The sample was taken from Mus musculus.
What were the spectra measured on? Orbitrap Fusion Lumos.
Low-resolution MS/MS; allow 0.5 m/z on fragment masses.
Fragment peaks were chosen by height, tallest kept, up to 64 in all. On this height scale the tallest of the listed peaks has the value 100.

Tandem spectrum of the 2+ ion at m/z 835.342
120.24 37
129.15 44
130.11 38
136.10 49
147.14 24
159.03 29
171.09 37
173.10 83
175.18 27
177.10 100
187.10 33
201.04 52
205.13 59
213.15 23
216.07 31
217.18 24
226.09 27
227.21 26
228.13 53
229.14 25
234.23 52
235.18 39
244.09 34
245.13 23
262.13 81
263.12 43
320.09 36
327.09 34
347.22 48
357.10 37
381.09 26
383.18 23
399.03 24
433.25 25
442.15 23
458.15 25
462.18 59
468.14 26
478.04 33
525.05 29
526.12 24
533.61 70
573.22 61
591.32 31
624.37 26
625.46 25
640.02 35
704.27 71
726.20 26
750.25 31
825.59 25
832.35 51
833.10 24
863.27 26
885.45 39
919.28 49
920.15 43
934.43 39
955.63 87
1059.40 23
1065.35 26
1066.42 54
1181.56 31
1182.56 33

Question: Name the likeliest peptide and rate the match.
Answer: T(ph)CGFDFSGALEDISK
Assignment confidence: high
Also possible: TCGFDFS(ph)GALEDISK, very low
The doubt is over which residue is modified.

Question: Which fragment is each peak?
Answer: 147.14 is y1 +K; 347.22 is y3 +IS; 462.18 is y4 +D; 704.27 is y6 +LE; 832.35 is y8 +GA; 919.28 is y9 +S; 1066.42 is y10 +F; 533.61 is y10²⁺; 1181.56 is y11 +D; 187.10 is b2-H3PO4; 244.09 is b3-H3PO4; 591.32 is y5 or y11²⁺

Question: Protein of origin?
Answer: Aspartate aminotransferase, mitochondrial (Got2, P05202), residues 186 to 200.

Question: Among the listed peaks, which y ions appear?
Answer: y1, y3, y4, y6, y8, y9, y10 and y11.

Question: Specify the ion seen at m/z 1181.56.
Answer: m/z 1181.56, ion y11, the last 11 residues (DFSGALEDISK), charge 1+.